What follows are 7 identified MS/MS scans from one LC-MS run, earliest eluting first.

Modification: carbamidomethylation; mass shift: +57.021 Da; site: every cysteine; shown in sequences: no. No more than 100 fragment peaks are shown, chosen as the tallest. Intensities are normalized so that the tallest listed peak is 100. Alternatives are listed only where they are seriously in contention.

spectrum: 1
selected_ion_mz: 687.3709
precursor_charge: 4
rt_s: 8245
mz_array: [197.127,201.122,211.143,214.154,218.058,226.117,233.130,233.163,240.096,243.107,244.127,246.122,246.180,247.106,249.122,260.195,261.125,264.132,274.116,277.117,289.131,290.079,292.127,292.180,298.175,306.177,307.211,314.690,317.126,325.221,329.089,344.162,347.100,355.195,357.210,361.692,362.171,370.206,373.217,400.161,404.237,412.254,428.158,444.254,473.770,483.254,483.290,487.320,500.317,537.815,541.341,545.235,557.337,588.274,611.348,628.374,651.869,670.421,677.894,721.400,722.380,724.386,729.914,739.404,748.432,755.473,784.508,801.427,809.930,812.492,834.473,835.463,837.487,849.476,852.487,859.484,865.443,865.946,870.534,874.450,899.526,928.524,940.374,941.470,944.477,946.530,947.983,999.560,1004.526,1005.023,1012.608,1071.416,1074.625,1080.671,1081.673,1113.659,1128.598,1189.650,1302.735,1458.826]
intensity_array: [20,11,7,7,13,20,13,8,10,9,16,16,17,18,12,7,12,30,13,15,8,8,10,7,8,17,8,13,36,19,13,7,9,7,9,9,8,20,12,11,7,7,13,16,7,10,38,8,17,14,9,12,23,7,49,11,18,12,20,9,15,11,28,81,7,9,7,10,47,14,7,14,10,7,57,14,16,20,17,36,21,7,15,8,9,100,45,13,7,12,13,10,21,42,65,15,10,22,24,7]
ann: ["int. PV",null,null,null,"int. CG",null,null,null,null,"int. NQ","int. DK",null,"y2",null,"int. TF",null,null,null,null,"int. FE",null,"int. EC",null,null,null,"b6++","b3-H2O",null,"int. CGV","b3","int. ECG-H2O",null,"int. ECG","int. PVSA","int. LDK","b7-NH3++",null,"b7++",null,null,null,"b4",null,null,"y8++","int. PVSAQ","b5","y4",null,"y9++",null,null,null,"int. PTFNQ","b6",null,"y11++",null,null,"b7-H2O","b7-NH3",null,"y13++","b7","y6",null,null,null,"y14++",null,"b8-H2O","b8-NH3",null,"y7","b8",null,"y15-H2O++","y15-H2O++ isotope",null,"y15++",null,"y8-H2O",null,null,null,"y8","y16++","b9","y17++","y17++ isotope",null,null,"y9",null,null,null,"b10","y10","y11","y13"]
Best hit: KPVSAQQLFECGVLDKPTFNQLVK, confident

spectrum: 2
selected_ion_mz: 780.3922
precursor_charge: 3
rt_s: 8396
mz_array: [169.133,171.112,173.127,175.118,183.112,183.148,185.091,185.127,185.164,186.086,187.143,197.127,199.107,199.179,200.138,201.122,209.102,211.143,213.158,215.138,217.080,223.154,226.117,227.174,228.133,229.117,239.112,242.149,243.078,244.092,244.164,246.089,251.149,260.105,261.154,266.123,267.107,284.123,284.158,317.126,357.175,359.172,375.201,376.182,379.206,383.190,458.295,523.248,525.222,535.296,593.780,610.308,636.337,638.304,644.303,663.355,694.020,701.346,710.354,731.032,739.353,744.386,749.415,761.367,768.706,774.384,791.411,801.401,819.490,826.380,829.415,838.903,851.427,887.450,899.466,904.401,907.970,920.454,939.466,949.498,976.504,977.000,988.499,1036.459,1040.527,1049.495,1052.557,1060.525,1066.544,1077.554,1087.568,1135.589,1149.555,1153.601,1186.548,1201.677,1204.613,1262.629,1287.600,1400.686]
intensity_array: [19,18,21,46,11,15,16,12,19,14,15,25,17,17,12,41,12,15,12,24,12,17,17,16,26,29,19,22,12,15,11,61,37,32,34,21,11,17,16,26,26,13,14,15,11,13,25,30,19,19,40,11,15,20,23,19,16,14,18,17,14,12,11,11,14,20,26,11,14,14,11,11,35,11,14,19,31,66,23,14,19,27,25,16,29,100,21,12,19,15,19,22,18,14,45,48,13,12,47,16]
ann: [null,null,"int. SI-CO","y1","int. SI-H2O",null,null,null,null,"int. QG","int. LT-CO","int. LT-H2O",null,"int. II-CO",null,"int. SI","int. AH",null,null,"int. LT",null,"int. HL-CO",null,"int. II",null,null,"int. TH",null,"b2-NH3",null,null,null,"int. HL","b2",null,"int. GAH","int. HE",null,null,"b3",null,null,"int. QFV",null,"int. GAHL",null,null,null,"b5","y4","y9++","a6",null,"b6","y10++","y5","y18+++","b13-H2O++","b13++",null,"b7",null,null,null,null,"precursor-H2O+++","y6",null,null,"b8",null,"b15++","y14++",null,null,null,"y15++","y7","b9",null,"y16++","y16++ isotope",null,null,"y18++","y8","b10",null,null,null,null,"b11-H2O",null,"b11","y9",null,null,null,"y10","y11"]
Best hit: MQGAHLTSIITHEEQQFVNR, confident

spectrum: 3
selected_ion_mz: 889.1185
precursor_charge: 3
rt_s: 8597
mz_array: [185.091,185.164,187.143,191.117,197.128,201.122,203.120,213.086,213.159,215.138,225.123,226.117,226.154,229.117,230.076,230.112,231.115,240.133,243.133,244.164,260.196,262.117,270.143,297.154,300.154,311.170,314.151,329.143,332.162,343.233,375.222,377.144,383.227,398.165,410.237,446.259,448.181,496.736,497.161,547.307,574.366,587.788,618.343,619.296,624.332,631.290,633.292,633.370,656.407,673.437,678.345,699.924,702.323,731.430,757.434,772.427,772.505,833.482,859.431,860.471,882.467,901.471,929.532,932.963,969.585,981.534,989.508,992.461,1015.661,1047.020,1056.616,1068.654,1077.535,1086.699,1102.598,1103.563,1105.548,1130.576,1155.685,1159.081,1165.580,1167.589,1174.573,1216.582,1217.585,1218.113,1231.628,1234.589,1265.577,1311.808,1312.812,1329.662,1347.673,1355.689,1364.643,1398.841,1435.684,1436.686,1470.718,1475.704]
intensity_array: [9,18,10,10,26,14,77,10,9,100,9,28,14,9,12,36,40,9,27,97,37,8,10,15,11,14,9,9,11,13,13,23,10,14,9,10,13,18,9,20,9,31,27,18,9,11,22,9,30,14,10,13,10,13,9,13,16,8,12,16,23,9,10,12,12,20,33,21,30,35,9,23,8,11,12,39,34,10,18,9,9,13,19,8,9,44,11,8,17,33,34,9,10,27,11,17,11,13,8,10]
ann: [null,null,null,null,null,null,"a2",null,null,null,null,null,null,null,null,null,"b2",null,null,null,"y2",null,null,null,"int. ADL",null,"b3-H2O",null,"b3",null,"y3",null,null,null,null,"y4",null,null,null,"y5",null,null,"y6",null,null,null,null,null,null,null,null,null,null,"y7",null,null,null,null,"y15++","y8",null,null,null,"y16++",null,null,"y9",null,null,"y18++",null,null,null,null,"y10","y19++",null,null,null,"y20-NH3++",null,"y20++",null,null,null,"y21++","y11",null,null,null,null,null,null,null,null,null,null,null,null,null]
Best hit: MVTQLDLFSRNEELEEIATADLK, confident

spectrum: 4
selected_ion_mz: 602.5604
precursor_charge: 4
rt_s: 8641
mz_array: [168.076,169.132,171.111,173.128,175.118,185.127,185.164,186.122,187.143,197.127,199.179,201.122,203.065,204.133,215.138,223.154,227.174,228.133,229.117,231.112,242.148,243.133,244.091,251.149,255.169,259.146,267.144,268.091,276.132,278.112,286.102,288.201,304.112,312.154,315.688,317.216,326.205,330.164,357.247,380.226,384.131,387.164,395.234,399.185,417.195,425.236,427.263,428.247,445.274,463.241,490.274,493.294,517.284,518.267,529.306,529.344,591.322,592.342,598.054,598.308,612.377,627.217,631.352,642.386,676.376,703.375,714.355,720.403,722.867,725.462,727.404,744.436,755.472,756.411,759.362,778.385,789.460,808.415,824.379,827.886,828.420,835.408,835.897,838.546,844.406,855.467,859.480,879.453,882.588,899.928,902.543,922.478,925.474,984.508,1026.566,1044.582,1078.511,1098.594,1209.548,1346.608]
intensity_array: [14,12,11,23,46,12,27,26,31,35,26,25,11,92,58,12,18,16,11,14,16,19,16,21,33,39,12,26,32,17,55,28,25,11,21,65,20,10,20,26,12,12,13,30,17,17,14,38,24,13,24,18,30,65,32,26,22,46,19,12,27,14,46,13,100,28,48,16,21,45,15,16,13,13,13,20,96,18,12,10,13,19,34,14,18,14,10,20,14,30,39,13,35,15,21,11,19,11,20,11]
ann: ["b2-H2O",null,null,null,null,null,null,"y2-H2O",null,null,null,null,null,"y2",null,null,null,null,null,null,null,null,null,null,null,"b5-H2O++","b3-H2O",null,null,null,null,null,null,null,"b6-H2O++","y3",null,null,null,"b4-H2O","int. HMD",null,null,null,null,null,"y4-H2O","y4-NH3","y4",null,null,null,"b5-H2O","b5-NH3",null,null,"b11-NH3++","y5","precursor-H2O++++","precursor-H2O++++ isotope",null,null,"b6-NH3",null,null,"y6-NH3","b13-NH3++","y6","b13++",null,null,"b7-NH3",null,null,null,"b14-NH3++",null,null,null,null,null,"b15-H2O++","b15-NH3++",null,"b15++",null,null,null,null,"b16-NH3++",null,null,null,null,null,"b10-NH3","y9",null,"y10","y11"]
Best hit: QGVLHLLNSVHMDQDQFQLGK, probable

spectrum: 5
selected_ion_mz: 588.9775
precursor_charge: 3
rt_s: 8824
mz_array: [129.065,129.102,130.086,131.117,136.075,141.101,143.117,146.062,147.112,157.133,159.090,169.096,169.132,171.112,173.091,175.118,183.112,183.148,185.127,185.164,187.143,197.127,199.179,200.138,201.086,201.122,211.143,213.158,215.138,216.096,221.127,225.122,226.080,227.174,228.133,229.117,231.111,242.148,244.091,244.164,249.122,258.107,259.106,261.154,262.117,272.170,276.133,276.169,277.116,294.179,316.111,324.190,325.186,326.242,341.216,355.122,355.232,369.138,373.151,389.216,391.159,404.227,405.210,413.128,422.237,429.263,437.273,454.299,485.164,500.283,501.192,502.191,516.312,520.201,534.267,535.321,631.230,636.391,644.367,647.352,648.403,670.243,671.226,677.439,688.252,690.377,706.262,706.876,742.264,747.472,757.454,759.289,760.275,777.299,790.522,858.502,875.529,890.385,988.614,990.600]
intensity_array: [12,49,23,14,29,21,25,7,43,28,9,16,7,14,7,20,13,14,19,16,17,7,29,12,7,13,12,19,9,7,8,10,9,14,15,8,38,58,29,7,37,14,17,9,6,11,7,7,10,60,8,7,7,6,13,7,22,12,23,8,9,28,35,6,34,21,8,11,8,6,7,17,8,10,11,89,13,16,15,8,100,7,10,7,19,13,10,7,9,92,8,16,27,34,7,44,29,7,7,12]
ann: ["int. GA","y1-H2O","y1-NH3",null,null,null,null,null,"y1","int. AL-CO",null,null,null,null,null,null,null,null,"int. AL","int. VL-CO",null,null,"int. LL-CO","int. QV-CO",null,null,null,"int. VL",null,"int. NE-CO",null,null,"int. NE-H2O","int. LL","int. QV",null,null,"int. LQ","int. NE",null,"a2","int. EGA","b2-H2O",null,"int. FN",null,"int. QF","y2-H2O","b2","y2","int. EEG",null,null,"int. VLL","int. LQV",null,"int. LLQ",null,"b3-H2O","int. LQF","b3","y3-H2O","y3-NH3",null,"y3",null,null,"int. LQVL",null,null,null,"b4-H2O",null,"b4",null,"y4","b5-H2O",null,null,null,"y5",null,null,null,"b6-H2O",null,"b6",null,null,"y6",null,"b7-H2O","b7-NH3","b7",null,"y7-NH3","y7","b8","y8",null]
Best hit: EFNEEGALQVLLQFK, confident

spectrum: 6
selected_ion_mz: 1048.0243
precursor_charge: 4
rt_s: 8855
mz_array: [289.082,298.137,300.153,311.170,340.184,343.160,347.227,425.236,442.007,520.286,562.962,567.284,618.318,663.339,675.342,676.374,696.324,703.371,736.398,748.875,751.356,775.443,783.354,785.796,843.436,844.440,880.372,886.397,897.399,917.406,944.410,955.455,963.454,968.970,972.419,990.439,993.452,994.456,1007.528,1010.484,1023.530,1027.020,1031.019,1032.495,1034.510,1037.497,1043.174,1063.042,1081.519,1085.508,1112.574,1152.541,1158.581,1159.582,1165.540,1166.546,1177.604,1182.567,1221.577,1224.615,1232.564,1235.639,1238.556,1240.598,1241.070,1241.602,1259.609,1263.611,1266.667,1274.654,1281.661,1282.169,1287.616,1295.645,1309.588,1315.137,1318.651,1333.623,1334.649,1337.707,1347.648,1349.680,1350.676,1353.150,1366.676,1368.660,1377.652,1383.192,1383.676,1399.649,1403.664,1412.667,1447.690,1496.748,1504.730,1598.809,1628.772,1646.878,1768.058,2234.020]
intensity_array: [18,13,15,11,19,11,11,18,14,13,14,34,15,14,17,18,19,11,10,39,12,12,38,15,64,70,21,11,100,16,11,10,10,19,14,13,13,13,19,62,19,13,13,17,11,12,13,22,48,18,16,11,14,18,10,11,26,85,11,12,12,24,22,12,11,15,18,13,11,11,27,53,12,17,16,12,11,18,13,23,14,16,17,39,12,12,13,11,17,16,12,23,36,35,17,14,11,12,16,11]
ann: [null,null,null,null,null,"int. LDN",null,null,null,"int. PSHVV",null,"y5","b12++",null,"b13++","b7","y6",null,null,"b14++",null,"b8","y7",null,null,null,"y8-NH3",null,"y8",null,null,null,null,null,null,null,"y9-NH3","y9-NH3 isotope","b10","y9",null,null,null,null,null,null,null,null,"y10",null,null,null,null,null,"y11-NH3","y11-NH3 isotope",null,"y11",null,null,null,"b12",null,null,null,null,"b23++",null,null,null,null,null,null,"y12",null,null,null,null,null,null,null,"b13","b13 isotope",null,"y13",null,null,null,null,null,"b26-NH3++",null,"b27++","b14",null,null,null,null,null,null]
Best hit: AALPSHVVTMLDNFPTNLHPM(+15.99)SQFSAAITALNSESSFAR, probable

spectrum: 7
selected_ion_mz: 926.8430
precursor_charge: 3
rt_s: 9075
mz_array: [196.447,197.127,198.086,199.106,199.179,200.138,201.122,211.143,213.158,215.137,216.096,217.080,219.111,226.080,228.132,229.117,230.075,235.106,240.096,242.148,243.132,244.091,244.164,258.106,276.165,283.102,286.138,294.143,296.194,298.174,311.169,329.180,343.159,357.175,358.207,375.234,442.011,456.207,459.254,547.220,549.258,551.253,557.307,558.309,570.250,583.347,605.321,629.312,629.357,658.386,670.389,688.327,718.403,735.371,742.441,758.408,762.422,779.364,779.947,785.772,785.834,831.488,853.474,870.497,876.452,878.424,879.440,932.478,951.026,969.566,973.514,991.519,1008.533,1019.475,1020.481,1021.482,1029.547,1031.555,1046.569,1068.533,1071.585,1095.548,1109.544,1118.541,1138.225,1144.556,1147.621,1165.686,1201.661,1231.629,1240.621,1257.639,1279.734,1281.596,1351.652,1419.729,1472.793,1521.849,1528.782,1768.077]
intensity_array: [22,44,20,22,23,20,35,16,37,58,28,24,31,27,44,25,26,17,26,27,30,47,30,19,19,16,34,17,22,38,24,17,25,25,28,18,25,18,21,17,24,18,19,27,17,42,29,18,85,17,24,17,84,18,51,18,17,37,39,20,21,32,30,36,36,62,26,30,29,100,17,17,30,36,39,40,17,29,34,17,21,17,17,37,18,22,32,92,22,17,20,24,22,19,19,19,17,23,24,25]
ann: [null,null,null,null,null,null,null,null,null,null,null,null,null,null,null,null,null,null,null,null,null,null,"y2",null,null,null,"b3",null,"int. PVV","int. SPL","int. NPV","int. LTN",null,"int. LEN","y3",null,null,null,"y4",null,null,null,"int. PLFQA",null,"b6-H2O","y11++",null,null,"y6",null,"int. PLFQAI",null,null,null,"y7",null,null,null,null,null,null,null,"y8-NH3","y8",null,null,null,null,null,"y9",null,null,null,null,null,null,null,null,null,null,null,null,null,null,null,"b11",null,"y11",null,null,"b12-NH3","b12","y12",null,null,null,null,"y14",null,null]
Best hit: GIDTNSPLFQAILENPVVQLGLTNPK, probable

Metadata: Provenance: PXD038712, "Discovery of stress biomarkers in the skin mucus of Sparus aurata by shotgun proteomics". The sample is from Sparus aurata. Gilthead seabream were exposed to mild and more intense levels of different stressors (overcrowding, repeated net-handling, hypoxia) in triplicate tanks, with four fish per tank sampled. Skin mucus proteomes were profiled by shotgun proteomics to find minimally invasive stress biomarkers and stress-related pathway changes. Sample details: material: skin mucus; treatment: hypoxia. The protein sample was treated with trypsin for digestion. Instrument = Q Exactive.